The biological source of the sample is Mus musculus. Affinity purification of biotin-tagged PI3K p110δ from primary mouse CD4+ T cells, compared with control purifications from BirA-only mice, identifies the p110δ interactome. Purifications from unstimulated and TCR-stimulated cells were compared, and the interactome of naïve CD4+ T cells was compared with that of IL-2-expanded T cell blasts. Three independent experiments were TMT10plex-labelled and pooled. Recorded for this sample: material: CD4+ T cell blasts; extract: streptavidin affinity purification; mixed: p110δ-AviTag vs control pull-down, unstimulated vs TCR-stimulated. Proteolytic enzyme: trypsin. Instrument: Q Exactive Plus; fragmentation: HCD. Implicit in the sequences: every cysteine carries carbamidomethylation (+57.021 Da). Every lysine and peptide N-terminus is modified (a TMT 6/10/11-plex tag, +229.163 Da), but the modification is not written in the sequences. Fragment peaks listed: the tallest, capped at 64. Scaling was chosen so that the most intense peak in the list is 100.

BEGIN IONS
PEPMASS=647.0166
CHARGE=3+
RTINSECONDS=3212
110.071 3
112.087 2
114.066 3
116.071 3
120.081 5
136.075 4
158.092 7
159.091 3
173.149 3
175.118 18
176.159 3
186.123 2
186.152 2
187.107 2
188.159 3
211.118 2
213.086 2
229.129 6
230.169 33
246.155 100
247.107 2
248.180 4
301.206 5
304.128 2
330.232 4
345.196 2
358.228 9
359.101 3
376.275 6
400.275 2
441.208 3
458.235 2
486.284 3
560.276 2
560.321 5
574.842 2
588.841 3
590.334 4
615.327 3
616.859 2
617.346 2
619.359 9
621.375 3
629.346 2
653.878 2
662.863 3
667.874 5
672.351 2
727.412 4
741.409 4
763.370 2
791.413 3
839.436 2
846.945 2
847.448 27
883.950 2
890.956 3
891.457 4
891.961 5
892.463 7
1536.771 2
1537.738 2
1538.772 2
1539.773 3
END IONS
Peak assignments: {"175.118": "y1 +R", "246.155": "y2 +A", "458.235": "y4 +PD", "763.370": "y7 +GTF", "662.863": "y10^2 +GFK", "791.413": "y12^2 +QE", "358.228": "b1 +Q", "486.284": "b2 +Q", "615.327": "b3 +E", "672.351": "b4 +G", "588.841": "b6^2 +FK", "617.346": "b7^2 +G", "667.874": "b8^2 +T", "741.409": "b9^2 +F", "847.448": "b11^2 +PD", "158.092": "y1-NH3", "229.129": "y2-NH3", "441.208": "y4-NH3", "330.232": "a1", "213.086": "internal PD", "112.087": "imm R-NH3", "120.081": "imm F", "230.169": "tag ion"}
Call: QQEGFKGTFPDAR (0.99)
Molecular formula: C81[13C]8H137N21[15N]2O25
Mass error: -4.4 ppm
Explained intensity: 66%
Cleavages seen: 10 of 12
From protein: Non-POU domain-containing octamer-binding protein (Nono, Q99K48)
Location: 368-380
Stretches of unproven order: F5-K6, P10-D11